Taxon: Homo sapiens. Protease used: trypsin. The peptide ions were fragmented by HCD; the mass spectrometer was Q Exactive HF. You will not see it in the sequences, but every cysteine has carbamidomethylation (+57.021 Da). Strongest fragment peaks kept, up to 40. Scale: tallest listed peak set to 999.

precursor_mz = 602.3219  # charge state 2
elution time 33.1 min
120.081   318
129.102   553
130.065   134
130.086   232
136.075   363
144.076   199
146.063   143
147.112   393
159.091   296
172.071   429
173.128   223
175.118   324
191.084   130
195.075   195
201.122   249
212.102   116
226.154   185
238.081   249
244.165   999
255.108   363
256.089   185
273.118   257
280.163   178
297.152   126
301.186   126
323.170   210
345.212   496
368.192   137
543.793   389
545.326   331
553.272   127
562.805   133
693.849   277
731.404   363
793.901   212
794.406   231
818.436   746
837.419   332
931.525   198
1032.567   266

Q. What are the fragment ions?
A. y1 +K 147.112; y2 +P 244.165; y3 +T 345.212; y5 +TV 545.326; y6 +W 731.404; y7 +S 818.436; y8 +L 931.525; y9 +T 1032.567; b1 +[+43.0058]-Q 172.071; b2 +T 273.118; y1-H2O 129.102; y1-NH3 130.086; y2-H2O 226.154; b2-H2O 255.108; b2-NH3 256.089; b3-H2O 368.192; a1 144.076; internal LS-CO 173.128; internal LS 201.122; imm(W) 159.091

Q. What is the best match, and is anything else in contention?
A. [+43.0058]-QTLSWTVTPK, probability 85%

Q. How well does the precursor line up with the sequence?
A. Error -0.2 ppm vs. calculated m/z 602.3220.

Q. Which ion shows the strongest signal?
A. For m/z 244.165, the assignment is y2: the last 2 residues (PK), charge 1+.